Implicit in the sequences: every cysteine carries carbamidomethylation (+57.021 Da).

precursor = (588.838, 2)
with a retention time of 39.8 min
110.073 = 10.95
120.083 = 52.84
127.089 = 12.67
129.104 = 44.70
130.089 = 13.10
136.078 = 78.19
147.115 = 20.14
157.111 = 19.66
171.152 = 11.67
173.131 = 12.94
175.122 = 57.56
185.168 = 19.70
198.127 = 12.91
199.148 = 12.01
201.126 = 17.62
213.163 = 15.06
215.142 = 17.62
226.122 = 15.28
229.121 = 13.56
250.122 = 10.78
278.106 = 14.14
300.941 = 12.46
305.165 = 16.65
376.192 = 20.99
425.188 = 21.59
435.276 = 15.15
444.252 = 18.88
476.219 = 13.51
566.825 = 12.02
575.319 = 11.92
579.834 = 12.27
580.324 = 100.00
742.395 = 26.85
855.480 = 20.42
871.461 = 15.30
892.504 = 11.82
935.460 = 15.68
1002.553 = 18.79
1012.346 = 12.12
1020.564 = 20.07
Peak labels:
- y1 +R, 175.122
- y3 +LF, 435.276
- y7, 892.504
- y8 +Q, 1020.564
- b6, 742.395
- b7 +L, 855.480
- b8 +F, 1002.553
- y1-H2O, 157.111
- y2-NH3, 305.165
- prec-H2O^2, 579.834
- prec-NH3^2, 580.324
- int. LT, 215.142
- immonium F, 120.083
Leading candidate: RQLTNELFR - very strong
Mods: none
Elemental formula: C51H85N17O15
Intensity explained: 44%
Cleavages seen: 5 of 8
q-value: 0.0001
Protein's organism: Brochothrix thermosphacta
Order not shown by the fragments: L3-E6

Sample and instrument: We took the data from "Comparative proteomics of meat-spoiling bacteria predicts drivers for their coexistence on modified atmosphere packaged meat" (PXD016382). Sample details: material: bacterial cells; medium: meat simulation medium; time: exponential growth phase. Protease used: trypsin. Measured on Q Exactive HF-X (HCD).